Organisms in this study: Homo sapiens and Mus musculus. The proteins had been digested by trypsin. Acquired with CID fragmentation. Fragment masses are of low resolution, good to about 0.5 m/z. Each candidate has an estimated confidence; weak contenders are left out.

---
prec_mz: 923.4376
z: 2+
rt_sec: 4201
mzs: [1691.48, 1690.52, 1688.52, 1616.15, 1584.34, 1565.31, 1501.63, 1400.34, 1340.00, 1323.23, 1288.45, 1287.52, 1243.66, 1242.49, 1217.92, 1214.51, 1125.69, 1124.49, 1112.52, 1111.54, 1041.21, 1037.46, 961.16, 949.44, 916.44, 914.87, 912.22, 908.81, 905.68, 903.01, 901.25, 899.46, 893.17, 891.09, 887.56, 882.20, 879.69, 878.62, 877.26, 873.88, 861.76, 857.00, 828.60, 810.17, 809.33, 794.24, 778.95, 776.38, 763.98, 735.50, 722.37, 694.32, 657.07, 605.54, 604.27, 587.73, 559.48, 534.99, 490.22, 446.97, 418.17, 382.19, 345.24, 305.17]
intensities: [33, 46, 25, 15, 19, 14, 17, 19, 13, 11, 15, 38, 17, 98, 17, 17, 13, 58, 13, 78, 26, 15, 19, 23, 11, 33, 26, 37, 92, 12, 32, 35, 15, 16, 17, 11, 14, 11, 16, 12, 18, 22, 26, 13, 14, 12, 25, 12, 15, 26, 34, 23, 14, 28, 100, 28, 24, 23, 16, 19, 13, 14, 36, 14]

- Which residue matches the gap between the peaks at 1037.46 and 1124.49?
  They sit 87.03 apart, and that matches serine (S) (residue mass 87.03).

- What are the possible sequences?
  (+229.16)-DTLYSC(+57.02)AAMPSSASR (confidence 0.99)

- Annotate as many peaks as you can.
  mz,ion
345.24,b1
418.17,a2
490.22,y5-17
559.48,b3
604.27,y6
694.32,a4
722.37,b4
735.50,y7
809.33,b5
914.87,precursor-18^2
1037.46,y10
1111.54,b8
1112.52,b8 iso1
1124.49,y11
1125.69,y11 iso1
1242.49,b9
1243.66,b9 iso1
1287.52,y12
1288.45,y12 iso1
1501.63,y14